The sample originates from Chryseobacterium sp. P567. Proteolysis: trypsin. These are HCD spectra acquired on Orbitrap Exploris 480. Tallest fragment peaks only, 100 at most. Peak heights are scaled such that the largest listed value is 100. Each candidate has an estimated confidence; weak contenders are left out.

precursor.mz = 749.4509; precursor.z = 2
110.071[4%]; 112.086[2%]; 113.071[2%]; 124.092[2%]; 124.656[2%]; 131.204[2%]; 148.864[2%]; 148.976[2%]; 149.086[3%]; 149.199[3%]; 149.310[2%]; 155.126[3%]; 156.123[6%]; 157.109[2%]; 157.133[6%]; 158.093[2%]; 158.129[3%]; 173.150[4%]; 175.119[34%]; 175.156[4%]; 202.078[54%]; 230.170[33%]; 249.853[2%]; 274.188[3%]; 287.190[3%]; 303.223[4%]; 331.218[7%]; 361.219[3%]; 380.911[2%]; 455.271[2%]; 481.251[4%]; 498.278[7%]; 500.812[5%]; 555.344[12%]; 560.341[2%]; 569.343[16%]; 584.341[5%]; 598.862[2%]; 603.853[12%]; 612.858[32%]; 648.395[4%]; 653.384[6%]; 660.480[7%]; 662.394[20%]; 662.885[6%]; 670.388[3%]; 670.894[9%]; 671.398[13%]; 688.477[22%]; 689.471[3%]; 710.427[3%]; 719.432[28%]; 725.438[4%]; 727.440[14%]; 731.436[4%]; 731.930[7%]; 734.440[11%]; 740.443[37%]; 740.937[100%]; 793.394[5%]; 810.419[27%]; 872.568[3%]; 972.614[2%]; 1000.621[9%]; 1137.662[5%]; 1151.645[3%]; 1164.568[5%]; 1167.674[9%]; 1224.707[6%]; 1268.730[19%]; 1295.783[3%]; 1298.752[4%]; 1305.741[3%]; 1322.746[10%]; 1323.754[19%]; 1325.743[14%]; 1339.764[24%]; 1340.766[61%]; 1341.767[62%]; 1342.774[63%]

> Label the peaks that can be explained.
110.071 [imm(H)]; 112.086 [imm(R-17)]; 157.109 [y1-18]; 158.093 [y1-17]; 175.119 [y1]; 230.170 [cleaved tag]; 274.188 [y2]; 303.223 [a1]; 331.218 [b1]; 361.219 [y3]; 481.251 [y4-17]; 498.278 [y4]; 500.812 [b5^2]; 560.341 [b6-18^2]; 569.343 [b6^2]; 584.341 [y8^2]; 603.853 [b7-18^2]; 612.858 [b7^2]; 653.384 [b8-18^2]; 660.480 [a2]; 662.394 [b8^2]; 688.477 [b2]; 740.443 [p-18^2]; 740.937 [p-17^2]; 793.394 [y7-17]; 810.419 [y7]; 872.568 [b4]; 1000.621 [b5]; 1137.662 [b6]; 1167.674 [y8]; 1224.707 [b7]

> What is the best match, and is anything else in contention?
[+229.1629]-TK[+229.1629]PSQHSVR [firm, 99%]

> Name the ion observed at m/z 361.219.
m/z 361.219 is labelled y3, which refers to the last 3 residues (SVR), charge 1+.

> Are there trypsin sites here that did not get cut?
Missed cleavages: none.

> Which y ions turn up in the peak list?
y1, y2, y3, y4, y7 and y8.